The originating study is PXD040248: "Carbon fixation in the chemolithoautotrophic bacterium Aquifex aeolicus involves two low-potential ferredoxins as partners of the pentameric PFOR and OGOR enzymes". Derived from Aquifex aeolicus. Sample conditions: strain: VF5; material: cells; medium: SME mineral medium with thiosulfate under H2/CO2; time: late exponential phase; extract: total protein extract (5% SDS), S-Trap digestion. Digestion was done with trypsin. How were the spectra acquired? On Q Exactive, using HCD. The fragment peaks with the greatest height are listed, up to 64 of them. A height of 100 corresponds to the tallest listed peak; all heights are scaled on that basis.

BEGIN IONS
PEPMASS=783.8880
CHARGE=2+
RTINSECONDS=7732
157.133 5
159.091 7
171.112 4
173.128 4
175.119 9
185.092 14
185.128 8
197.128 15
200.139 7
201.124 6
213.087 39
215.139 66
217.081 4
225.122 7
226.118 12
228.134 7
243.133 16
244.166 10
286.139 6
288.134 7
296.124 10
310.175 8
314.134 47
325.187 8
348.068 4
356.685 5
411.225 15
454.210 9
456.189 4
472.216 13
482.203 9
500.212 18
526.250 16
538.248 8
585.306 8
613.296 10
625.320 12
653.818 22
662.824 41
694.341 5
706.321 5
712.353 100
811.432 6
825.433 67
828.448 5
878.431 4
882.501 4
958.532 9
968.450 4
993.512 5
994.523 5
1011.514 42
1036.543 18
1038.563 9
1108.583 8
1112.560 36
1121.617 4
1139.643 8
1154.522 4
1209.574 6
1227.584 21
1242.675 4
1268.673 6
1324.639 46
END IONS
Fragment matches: y2 = 310.175, y3 = 411.225, y4 = 526.250, y5 = 625.320, y6 = 712.353, y7 = 825.433, y8 = 1011.514, y9 = 1112.560, y10 = 1227.584, y11 = 1324.639, y11²⁺ = 662.824, b2 = 243.133, y6-H2O = 694.341, y8-H2O = 993.512, y10-H2O = 1209.574, y11-H2O²⁺ = 653.818, b2-H2O = 225.122, b5-H2O = 538.248, a2 = 215.139, int IS-CO = 173.128, int PD-CO = 185.092, int IS = 201.124, int PD = 213.087, int DT = 217.081, int TW = 288.134, int PDT-H2O = 296.124, int PDT = 314.134, int PDTW = 500.212, int PDTWI = 613.296, imm W = 159.091, y8-H2O+i = 994.523
Best hit: ELPDTWISVDTYK (prob. 0.99)
Mass error: +0.1 ppm; Matched intensity: 74%; Bond coverage: 10 of 12; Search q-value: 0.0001; Taxon: Aquifex aeolicus; Residues whose order the peaks leave open: E1-L2, Y12-K13